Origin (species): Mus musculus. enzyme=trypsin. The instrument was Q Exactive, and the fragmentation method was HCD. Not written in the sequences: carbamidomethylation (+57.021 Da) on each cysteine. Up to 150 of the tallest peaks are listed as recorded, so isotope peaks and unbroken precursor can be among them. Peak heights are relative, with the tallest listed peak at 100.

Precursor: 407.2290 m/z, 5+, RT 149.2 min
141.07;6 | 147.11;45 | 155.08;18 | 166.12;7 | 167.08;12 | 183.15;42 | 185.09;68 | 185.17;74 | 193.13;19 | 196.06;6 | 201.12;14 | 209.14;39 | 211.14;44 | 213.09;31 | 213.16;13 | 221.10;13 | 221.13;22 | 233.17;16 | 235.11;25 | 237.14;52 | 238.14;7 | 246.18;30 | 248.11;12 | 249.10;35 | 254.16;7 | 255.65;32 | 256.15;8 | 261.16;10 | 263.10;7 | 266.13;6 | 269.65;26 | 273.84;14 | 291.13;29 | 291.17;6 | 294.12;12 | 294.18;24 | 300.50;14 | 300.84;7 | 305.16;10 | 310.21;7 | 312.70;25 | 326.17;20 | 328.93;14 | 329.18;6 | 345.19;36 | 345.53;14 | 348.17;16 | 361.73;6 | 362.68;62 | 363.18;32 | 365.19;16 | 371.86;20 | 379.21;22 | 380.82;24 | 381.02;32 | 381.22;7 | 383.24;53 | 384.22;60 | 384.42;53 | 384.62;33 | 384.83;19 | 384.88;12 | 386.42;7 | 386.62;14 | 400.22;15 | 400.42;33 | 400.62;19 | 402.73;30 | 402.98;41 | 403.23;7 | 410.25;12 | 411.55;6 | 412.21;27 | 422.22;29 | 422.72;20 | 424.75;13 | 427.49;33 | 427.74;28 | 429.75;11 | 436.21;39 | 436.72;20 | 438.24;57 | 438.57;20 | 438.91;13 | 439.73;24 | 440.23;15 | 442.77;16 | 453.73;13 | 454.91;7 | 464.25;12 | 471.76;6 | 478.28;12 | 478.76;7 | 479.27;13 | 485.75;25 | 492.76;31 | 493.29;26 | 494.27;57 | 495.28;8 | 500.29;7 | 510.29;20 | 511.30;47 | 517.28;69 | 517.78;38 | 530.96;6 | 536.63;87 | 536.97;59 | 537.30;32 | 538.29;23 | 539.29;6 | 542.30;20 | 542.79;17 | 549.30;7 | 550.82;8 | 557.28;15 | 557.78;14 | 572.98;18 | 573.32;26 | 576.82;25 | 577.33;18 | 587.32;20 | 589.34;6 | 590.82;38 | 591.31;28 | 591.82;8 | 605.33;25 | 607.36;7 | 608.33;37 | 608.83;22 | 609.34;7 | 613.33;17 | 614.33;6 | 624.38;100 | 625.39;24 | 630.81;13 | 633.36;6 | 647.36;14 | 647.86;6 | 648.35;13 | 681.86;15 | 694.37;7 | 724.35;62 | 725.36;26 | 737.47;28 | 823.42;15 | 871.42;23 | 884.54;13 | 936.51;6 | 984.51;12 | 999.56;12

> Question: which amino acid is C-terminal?
K (lysine).

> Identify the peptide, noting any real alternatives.
DPLVPRFHADFLLQHVK 99%

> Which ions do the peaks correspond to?
m/z 147.11: y1
m/z 185.09: a2
m/z 213.09: b2
m/z 246.18: y2
m/z 310.21: int PLV
m/z 312.70: y5++
m/z 326.17: b3
m/z 345.19: b9+++
m/z 345.53: b9+++ isotope
m/z 365.19: int QHV
m/z 379.21: int LQH
m/z 383.24: y3
m/z 384.22: y16^5
m/z 384.42: y16^5 isotope
m/z 384.62: y16^5 2nd isotope
m/z 384.83: y16^5 3rd isotope
m/z 442.77: y7++
m/z 478.28: int LQHV
m/z 494.27: y4-NH3
m/z 495.28: y4-NH3 isotope
m/z 500.29: y8++
m/z 511.30: y4
m/z 517.28: b9++
m/z 517.78: b9++ isotope
m/z 536.63: y13+++
m/z 536.97: y13+++ isotope
m/z 537.30: y13+++ 2nd isotope
m/z 538.29: int PRFH
m/z 539.29: int PRFH isotope
m/z 624.38: y5
m/z 625.39: y5 isotope
m/z 724.35: int PRFHAD
m/z 725.36: int PRFHAD isotope
m/z 737.47: y6
m/z 884.54: y7
m/z 999.56: y8